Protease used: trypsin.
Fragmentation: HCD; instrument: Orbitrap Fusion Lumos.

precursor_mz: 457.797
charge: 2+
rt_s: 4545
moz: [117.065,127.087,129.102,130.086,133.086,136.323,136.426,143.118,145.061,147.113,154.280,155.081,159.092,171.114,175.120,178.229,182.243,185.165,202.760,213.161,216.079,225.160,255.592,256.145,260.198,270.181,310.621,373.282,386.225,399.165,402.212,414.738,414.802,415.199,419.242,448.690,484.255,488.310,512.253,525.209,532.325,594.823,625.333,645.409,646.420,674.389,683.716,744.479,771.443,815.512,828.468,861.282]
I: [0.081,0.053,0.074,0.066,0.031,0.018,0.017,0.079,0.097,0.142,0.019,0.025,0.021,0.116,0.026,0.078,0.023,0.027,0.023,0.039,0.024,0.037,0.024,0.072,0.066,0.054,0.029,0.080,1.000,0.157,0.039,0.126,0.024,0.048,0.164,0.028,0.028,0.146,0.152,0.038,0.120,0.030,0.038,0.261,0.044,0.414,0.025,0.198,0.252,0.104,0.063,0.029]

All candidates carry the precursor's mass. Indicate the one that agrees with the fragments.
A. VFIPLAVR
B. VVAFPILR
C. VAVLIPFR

Answer: C
Matched b and y ions stand at 2 for A, 4 for B and 8 for C.

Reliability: 95%
Peak annotations:
ion	m/z
a(2)	143.118
b(2)	171.114
y(1)	175.120
b(3)	270.181
y(3)-NH3	402.212
y(3)	419.242
y(4)	532.325
y(5)	645.409
y(6)	744.479
y(7)	815.512
Probable second peptide in the scan: SGPWDLLK [z=2] - b(2) 145.061, y(1) 147.113, y(2) 260.198, y(3) 373.282, y(4) 488.310, y(5) 674.389, y(6) 771.443, y(7) 828.468